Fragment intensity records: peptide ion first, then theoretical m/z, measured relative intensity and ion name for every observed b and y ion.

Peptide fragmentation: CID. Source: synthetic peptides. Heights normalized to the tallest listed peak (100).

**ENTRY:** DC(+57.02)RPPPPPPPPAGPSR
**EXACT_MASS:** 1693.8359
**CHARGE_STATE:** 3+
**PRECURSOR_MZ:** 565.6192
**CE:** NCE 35
(175.119, 2) <y1>
(180.106, 1) <y3^2>
(244.135, 2) <y5^2>
(262.151, 2) <y2>
(265.113, 1) <b4^2>
(276.065, 6) <b2>
(292.661, 2) <y6^2>
(313.639, 5) <b5^2>
(341.188, 7) <y7^2>
(359.204, 3) <y3>
(362.166, 37) <b6^2>
(389.714, 20) <y8^2>
(410.692, 91) <b7^2>
(416.225, 3) <y4>
(432.166, 6) <b3>
(438.240, 44) <y9^2>
(459.219, 100) <b8^2>
(486.767, 27) <y10^2>
(487.262, 27) <y5>
(507.745, 52) <b9^2>
(535.293, 17) <y11^2>
(556.271, 27) <b10^2>
(584.315, 15) <y6>
(626.271, 5) <b5>
(632.346, 12) <y13^2>
(640.316, 3) <b12^2>
(668.827, 2) <b13^2>
(681.368, 39) <y7>
(710.396, 24) <y14^2>
(717.353, 5) <b14^2>
(723.324, 10) <b6>
(778.421, 50) <y8>
(790.412, 5) <y15^2>
(820.377, 12) <b7>
(875.473, 33) <y9>
(917.430, 6) <b8>
(972.526, 3) <y10>
(1014.483, 1) <b9>
(1069.579, 1) <y11>
$$$$

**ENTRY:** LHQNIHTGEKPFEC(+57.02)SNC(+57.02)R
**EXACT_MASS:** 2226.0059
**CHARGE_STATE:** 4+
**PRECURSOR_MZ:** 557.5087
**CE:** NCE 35
(175.119, 1) <y1>
(190.108, 3) <b3^2>
(225.100, 1) <y3^2>
(247.130, 1) <b4^2>
(248.470, 1) <b6^3>
(251.150, 59) <b2>
(268.616, 1) <y4^2>
(282.152, 1) <b7^3>
(303.672, 1) <b5^2>
(344.174, 1) <b9^3>
(348.631, 2) <y5^2>
(372.201, 18) <b6^2>
(379.209, 8) <b3>
(399.843, 3) <y9^3>
(413.153, 2) <y6^2>
(422.725, 11) <b7^2>
(442.857, 1) <y10^3>
(449.193, 6) <y3>
(451.236, 1) <b8^2>
(468.246, 6) <b12^3>
(486.687, 2) <y7^2>
(493.252, 8) <b4>
(495.547, 2) <y12^3>
(511.260, 8) <b13^3>
(515.757, 9) <b9^2>
(535.213, 35) <y8^2>
(536.225, 18) <y4>
(541.233, 30) <y13^3>
(593.614, 2) <b15^3>
(599.261, 7) <y9^2>
(606.336, 14) <b5>
(616.942, 13) <y15^3>
(628.331, 1) <b11^2>
(631.628, 2) <b16^3>
(659.628, 100) <y16^3>
(663.782, 6) <y10^2>
(692.293, 30) <y11^2>
(696.255, 16) <y5>
(701.865, 3) <b12^2>
(705.315, 38) <y17^3>
(742.816, 82) <y12^2>
(766.386, 2) <b13^2>
(811.346, 16) <y13^2>
(825.298, 5) <y6>
(844.442, 1) <b7>
(901.464, 1) <b8>
(924.909, 3) <y15^2>
(946.939, 1) <b16^2>
(972.366, 2) <y7>
(988.939, 1) <y16^2>
(1030.506, 1) <b9>
(1057.468, 1) <y17^2>
(1069.419, 7) <y8>
(1158.601, 1) <b10>
$$$$

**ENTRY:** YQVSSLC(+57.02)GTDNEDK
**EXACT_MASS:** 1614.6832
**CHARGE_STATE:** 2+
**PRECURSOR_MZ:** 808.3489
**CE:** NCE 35
(262.140, 3) <y2>
(292.129, 44) <b2>
(391.182, 25) <y3>
(391.198, 25) <b3>
(478.230, 6) <b4>
(505.225, 12) <y4>
(526.222, 1) <y9^2>
(565.262, 4) <b5>
(569.738, 1) <y10^2>
(613.254, 1) <y11^2>
(620.252, 16) <y5>
(662.788, 15) <y12^2>
(678.346, 17) <b6>
(721.300, 10) <y6>
(726.817, 6) <y13^2>
(778.321, 55) <y7>
(838.376, 12) <b7>
(895.398, 2) <b8>
(938.352, 69) <y8>
(996.445, 6) <b9>
(1051.436, 30) <y9>
(1111.472, 9) <b10>
(1138.468, 41) <y10>
(1225.500, 100) <y11>
(1225.515, 100) <b11>
(1324.568, 83) <y12>
(1354.558, 8) <b12>
(1452.627, 1) <y13>
(1469.585, 6) <b13>
$$$$

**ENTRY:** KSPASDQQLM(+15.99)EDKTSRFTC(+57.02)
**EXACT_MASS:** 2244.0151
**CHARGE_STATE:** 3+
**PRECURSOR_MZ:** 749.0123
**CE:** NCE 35
(216.134, 1) <b2>
(236.132, 1) <b5^2>
(280.096, 1) <y2>
(292.136, 1) <y4^2>
(313.187, 1) <b3>
(335.652, 1) <y5^2>
(384.224, 1) <b4>
(386.176, 1) <y6^2>
(427.165, 1) <y3>
(450.224, 5) <y7^2>
(471.256, 1) <b5>
(478.246, 1) <b9^2>
(507.737, 3) <y8^2>
(572.259, 2) <y9^2>
(583.266, 1) <y4>
(586.283, 3) <b6>
(616.285, 1) <b11^2>
(645.776, 4) <y10^2>
(670.298, 6) <y5>
(702.318, 4) <y11^2>
(714.342, 3) <b7>
(766.348, 2) <y12^2>
(771.345, 10) <y6>
(788.370, 2) <b14^2>
(830.377, 10) <y13^2>
(831.886, 1) <b15^2>
(842.400, 2) <b8>
(887.890, 8) <y14^2>
(899.440, 11) <y7>
(909.936, 2) <b16^2>
(931.406, 22) <y15^2>
(955.484, 2) <b9>
(966.925, 14) <y16^2>
(983.470, 31) <b17^2>
(1014.467, 3) <y8>
(1015.451, 100) <y17^2>
(1058.967, 51) <y18^2>
(1102.520, 1) <b10>
(1143.510, 2) <y9>
(1231.562, 1) <b11>
(1290.545, 1) <y10>
(1346.589, 2) <b12>
(1403.629, 1) <y11>
(1474.684, 1) <b13>
(1531.688, 1) <y12>
(1659.746, 1) <y13>
(1861.806, 1) <y15>
$$$$

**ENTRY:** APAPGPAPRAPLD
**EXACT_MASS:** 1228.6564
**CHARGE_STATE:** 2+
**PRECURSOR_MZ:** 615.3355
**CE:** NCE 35
(169.097, 1) <b2>
(240.134, 5) <b3>
(247.129, 1) <y2>
(334.690, 1) <y6^2>
(337.187, 1) <b4>
(344.182, 2) <y3>
(370.208, 1) <y7^2>
(394.208, 4) <b5>
(418.735, 17) <y8^2>
(443.748, 1) <b10^2>
(491.261, 1) <b6>
(492.275, 1) <b11^2>
(495.772, 100) <y10^2>
(531.291, 34) <y11^2>
(548.817, 8) <b12^2>
(562.298, 4) <b7>
(571.320, 1) <y5>
(579.817, 5) <y12^2>
(659.351, 1) <b8>
(668.373, 21) <y6>
(739.410, 2) <y7>
(815.452, 2) <b9>
(836.462, 16) <y8>
(886.489, 4) <b10>
(893.484, 11) <y9>
(983.542, 1) <b11>
(990.537, 30) <y10>
(1061.574, 8) <y11>
(1096.626, 1) <b12>
(1158.627, 1) <y12>
$$$$

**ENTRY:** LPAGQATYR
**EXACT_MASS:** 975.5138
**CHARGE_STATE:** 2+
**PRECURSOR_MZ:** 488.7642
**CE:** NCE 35
(175.119, 1) <y1>
(211.144, 4) <b2>
(282.181, 2) <b3>
(319.666, 1) <y5^2>
(338.182, 1) <y2>
(339.203, 1) <b4>
(348.177, 1) <y6^2>
(383.696, 1) <y7^2>
(432.222, 100) <y8^2>
(439.230, 4) <y3>
(467.261, 2) <b5>
(510.267, 8) <y4>
(538.298, 1) <b6>
(638.326, 3) <y5>
(639.346, 1) <b7>
(695.347, 14) <y6>
(766.384, 24) <y7>
(802.409, 1) <b8>
(863.437, 5) <y8>
$$$$

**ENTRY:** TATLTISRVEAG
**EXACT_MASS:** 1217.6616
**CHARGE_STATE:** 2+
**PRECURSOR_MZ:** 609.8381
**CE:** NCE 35
(173.092, 1) <b2>
(274.140, 4) <b3>
(276.119, 9) <y3>
(366.206, 1) <y7^2>
(375.187, 10) <y4>
(387.224, 5) <b4>
(416.730, 1) <y8^2>
(422.748, 11) <b8^2>
(472.282, 20) <b9^2>
(488.271, 8) <b5>
(523.796, 10) <y10^2>
(531.289, 21) <y5>
(536.803, 100) <b10^2>
(559.314, 1) <y11^2>
(572.322, 89) <b11^2>
(618.321, 42) <y6>
(688.388, 7) <b7>
(731.405, 25) <y7>
(832.452, 29) <y8>
(844.489, 31) <b8>
(943.557, 51) <b9>
(945.536, 7) <y9>
(1046.584, 7) <y10>
(1072.600, 50) <b10>
$$$$

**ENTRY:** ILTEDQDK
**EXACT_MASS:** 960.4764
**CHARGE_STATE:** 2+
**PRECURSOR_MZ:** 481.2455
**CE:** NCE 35
(147.113, 1) <y1>
(227.175, 27) <b2>
(253.116, 1) <y4^2>
(262.140, 1) <y2>
(328.223, 4) <b3>
(368.161, 3) <y6^2>
(390.198, 2) <y3>
(424.703, 2) <y7^2>
(457.266, 1) <b4>
(505.225, 3) <y4>
(572.293, 1) <b5>
(634.268, 7) <y5>
(700.351, 1) <b6>
(735.316, 100) <y6>
(815.378, 1) <b7>
(848.400, 6) <y7>
$$$$

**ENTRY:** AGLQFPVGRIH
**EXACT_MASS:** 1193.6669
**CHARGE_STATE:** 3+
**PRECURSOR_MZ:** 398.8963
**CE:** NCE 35
(129.066, 4) <b2>
(156.077, 15) <y1>
(213.135, 1) <y3^2>
(242.150, 29) <b3>
(269.161, 3) <y2>
(291.180, 2) <y5^2>
(339.706, 38) <y6^2>
(370.208, 18) <b4>
(413.240, 100) <y7^2>
(425.262, 1) <y3>
(463.764, 5) <b9^2>
(477.269, 88) <y8^2>
(482.283, 25) <y4>
(517.277, 10) <b5>
(533.811, 37) <y9^2>
(562.322, 49) <y10^2>
(581.352, 7) <y5>
(614.330, 6) <b6>
(678.405, 17) <y6>
(713.398, 1) <b7>
(825.473, 2) <y7>
(926.521, 1) <b9>
(953.532, 1) <y8>
$$$$

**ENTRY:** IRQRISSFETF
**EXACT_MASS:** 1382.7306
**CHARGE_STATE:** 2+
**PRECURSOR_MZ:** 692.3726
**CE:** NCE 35
(267.134, 10) <y2>
(270.192, 6) <b2>
(334.222, 1) <b5^2>
(377.738, 7) <b6^2>
(396.177, 2) <y3>
(398.251, 4) <b3>
(421.254, 6) <b7^2>
(494.788, 13) <b8^2>
(543.245, 2) <y4>
(554.352, 7) <b4>
(557.780, 1) <y9^2>
(559.309, 100) <b9^2>
(609.833, 32) <b10^2>
(630.277, 2) <y5>
(635.831, 5) <y10^2>
(667.436, 2) <b5>
(717.309, 1) <y6>
(754.468, 1) <b6>
(830.393, 2) <y7>
(841.500, 1) <b7>
(986.494, 3) <y8>
(988.569, 2) <b8>
(1114.553, 10) <y9>
(1117.611, 1) <b9>
(1218.659, 1) <b10>
(1270.654, 1) <y10>
$$$$

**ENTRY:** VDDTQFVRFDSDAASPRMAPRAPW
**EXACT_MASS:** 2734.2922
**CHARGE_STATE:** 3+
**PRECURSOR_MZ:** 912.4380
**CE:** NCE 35
(302.150, 3) <y2>
(373.187, 1) <y3>
(492.763, 1) <y8^2>
(529.288, 1) <y4>
(541.290, 4) <y9^2>
(559.236, 1) <b5>
(584.806, 1) <y10^2>
(620.324, 2) <y11^2>
(626.341, 4) <y5>
(655.804, 100) <b11^2>
(655.843, 100) <y12^2>
(697.378, 2) <y6>
(706.304, 1) <b6>
(713.318, 1) <b12^2>
(748.836, 1) <b13^2>
(756.872, 30) <y14^2>
(784.355, 1) <b14^2>
(805.373, 3) <b7>
(814.386, 1) <y15^2>
(828.419, 4) <y7>
(876.397, 2) <b16^2>
(887.920, 5) <y16^2>
(954.448, 1) <b17^2>
(961.474, 1) <b8>
(965.971, 1) <y17^2>
(984.520, 1) <y8>
(1019.968, 1) <b18^2>
(1055.487, 2) <b19^2>
(1089.039, 1) <y19^2>
(1104.013, 1) <b20^2>
(1108.542, 1) <b9>
(1168.604, 1) <y10>
(1182.063, 1) <b21^2>
(1223.569, 12) <b10>
(1310.601, 1) <b11>
(1310.679, 1) <y12>
(1425.628, 24) <b12>
(1425.706, 24) <y13>
(1496.665, 1) <b13>
(1567.702, 1) <b14>
(1627.765, 1) <y15>
(1654.734, 1) <b15>
$$$$

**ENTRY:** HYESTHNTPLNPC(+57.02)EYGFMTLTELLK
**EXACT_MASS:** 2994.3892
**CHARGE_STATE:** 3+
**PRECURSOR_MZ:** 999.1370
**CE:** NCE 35
(301.130, 3) <b2>
(302.189, 1) <y5^2>
(373.281, 2) <y3>
(378.159, 1) <b6^2>
(409.255, 1) <y7^2>
(430.172, 2) <b3>
(435.180, 2) <b7^2>
(485.704, 6) <b8^2>
(502.324, 4) <y4>
(517.204, 1) <b4>
(534.231, 1) <b9^2>
(576.820, 2) <y10^2>
(590.773, 9) <b10^2>
(603.371, 8) <y5>
(618.252, 2) <b5>
(647.794, 41) <b11^2>
(658.352, 1) <y11^2>
(696.321, 4) <b12^2>
(716.455, 7) <y6>
(722.873, 4) <y12^2>
(755.311, 6) <b6>
(776.336, 7) <b13^2>
(802.889, 2) <y13^2>
(817.503, 18) <y7>
(840.857, 31) <b14^2>
(851.415, 100) <y14^2>
(869.354, 10) <b7>
(908.436, 23) <y15^2>
(922.389, 37) <b15^2>
(948.543, 29) <y8>
(950.900, 16) <b16^2>
(964.978, 2) <y16^2>
(970.401, 33) <b8>
(1013.505, 23) <y17^2>
(1024.434, 23) <b17^2>
(1064.029, 8) <y18^2>
(1067.454, 1) <b9>
(1089.954, 19) <b18^2>
(1095.612, 17) <y9>
(1121.050, 3) <y19^2>
(1140.478, 8) <b19^2>
(1152.633, 46) <y10>
(1180.538, 15) <b10>
(1189.580, 6) <y20^2>
(1197.020, 9) <b20^2>
(1240.103, 3) <y21^2>
(1247.544, 6) <b21^2>
(1283.620, 7) <y22^2>
(1294.581, 58) <b11>
(1312.065, 4) <b22^2>
(1315.697, 34) <y11>
(1348.141, 17) <y23^2>
(1368.607, 13) <b23^2>
(1425.149, 14) <b24^2>
(1429.672, 9) <y24^2>
(1444.739, 15) <y12>
(1551.665, 1) <b13>
(1604.770, 4) <y13>
(1680.707, 1) <b14>
(1701.823, 34) <y14>
(1815.866, 6) <y15>
(1843.770, 1) <b15>
(1900.792, 1) <b16>
(1928.950, 1) <y16>
$$$$